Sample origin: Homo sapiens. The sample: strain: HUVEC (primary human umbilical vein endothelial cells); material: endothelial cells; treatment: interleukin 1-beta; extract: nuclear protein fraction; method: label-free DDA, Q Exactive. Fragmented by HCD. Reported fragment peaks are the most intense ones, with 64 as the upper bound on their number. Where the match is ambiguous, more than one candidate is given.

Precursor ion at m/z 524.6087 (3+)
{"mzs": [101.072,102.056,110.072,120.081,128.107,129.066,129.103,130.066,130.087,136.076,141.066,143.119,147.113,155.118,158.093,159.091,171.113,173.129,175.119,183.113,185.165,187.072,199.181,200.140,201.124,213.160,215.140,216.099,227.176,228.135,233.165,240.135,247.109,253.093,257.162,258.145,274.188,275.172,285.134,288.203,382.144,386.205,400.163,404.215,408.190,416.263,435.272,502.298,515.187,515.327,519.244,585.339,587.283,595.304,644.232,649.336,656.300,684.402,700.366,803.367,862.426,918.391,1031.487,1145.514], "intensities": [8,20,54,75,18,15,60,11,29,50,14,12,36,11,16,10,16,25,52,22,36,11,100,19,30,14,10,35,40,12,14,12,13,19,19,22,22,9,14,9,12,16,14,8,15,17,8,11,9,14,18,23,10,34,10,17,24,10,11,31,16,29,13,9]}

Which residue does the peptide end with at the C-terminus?
K (lysine).

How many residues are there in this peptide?
Residues: 13.

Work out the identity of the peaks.
147.113 y1 | 275.172 y2 | 404.215 y3 | 519.244 y4 | 656.300 y5 | 803.367 y6 | 918.391 y7 | 1031.487 y8 | 1145.514 y9 | 227.176 b2 | 649.336 b11++ | 129.103 y1-H2O | 130.087 y1-NH3 | 257.162 y2-H2O | 258.145 y2-NH3 | 386.205 y3-H2O | 199.181 a2 | 400.163 int(DFH) | 515.187 int(DFHD) | 101.072 imm. Q | 102.056 imm. E | 110.072 imm. H | 120.081 imm. F

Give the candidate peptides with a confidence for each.
ILVTNLDFHDEQK
P(correct): 0.99
Close rivals: -

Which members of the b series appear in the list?
b2 and b11.

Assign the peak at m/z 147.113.
The peak at m/z 147.113 belongs to y1, i.e. the last residue (K), charge 1+.